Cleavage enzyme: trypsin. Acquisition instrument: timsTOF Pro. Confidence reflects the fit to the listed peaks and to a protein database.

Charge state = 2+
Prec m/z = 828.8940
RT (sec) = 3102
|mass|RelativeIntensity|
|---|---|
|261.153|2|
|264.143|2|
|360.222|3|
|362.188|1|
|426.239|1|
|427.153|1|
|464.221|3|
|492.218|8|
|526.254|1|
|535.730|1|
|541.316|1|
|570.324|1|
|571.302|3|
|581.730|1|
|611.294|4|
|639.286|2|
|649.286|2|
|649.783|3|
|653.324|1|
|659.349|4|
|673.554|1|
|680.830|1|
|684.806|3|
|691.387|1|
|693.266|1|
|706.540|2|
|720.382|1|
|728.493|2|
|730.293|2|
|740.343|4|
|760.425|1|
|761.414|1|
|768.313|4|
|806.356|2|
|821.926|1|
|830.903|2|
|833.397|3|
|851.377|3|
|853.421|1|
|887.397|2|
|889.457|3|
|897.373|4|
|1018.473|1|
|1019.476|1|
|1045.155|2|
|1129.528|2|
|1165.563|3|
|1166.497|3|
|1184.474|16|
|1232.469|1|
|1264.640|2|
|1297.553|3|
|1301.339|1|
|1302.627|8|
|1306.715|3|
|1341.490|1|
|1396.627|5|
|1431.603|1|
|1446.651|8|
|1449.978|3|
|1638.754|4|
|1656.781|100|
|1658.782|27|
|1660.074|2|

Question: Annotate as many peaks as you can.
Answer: [(261.153, "y2"), (360.222, "y3"), (464.221, "a5"), (492.218, "b5"), (570.324, "y5-H2O"), (571.302, "y5-NH3"), (611.294, "a6"), (639.286, "b6"), (649.286, "b12^2"), (760.425, "y7"), (889.457, "y8"), (897.373, "b8"), (1165.563, "y10"), (1184.474, "b11"), (1297.553, "b12"), (1302.627, "y11"), (1396.627, "b13"), (1656.781, "precursor")]

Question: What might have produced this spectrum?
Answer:
1) [Gln->pyro-Glu]-QVSGHFEETADLVNK: very strong, 99%